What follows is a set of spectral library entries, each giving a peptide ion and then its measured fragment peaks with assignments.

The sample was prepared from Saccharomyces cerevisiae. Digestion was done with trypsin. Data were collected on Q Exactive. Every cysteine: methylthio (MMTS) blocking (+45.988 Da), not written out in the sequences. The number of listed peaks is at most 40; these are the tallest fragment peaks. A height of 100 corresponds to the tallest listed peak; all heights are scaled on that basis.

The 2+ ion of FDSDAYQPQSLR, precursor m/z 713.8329
[101.071, 5] [immonium Q] [110.071, 5] [120.081, 35] [immonium F]
[129.102, 30] [130.086, 5] [136.076, 16] [immonium Y]
[147.112, 7] [159.091, 5] [171.112, 4]
[175.118, 17] [y(1)] [201.124, 5] [SL internal] [203.066, 4] [DS internal]
[212.102, 8] [217.096, 7] [235.107, 15] [a(2)]
[248.160, 5] [254.149, 6] [262.153, 4]
[263.103, 21] [b(2)] [274.103, 12] [SDA internal] [288.202, 11] [y(2)]
[318.091, 6] [DSD internal] [341.146, 4] [350.131, 6] [b(3)]
[375.234, 5] [y(3)] [389.131, 12] [DSDA internal] [447.147, 4] [b(4)-H2O]
[552.192, 5] [583.319, 6] [y(5)-NH3] [599.330, 29]
[600.344, 100] [y(5)] [604.270, 7] [728.403, 33] [y(6)]
[807.428, 13] [828.349, 5] [891.464, 38] [y(7)]
[962.505, 23] [y(8)] [1048.454, 4] [1077.516, 5]
[1164.565, 25] [y(10)]
Assignment confidence: firm

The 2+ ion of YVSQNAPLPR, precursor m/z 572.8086
[84.081, 20] [86.097, 42] [immonium L/I] [101.071, 7] [immonium Q]
[110.071, 5] [120.080, 7] [129.102, 28]
[130.086, 8] [136.075, 92] [immonium Y] [147.112, 9]
[171.076, 5] [175.118, 31] [y(1)] [198.990, 6]
[199.108, 5] [216.097, 6] [SQ internal] [220.973, 6]
[235.143, 69] [a(2)] [263.137, 24] [b(2)] [272.171, 6] [y(2)]
[309.130, 36] [310.918, 5] [311.110, 10]
[311.144, 8] [384.898, 6] [482.306, 51] [y(4)]
[553.342, 16] [y(5)] [667.385, 42] [y(6)] [795.445, 7] [y(7)]
[882.473, 100] [y(8)]
Assignment confidence: firm

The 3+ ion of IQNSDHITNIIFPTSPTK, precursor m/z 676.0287
[147.112, 13] [y(1)] [175.118, 45] [187.144, 48] [IT-CO internal]
[197.127, 13] [IT-H2O internal] [202.081, 39] [NS internal] [215.137, 30] [IT internal]
[230.111, 12] [233.164, 13] [242.148, 33] [b(2)]
[248.102, 12] [345.212, 54] [y(3)] [432.244, 12] [y(4)]
[462.233, 12] [512.249, 12] [b(9)++] [517.788, 14]
[533.285, 15] [y(5)] [630.345, 100] [y(6)] [639.306, 14]
[651.342, 16] [695.300, 14] [b(6)] [725.360, 11]
[750.416, 12] [752.391, 14] [777.412, 96] [y(7)]
[838.453, 13] [877.356, 39] [878.370, 13]
[890.493, 36] [y(8)] [995.462, 11] [1023.489, 65] [b(9)]
[1024.476, 31] [1034.586, 52] [1035.567, 40]
[1063.435, 37] [1118.611, 34] [1136.580, 45] [b(10)]
[1137.558, 32] [1150.485, 14] [1222.643, 13]
[1271.576, 12]
Assignment confidence: good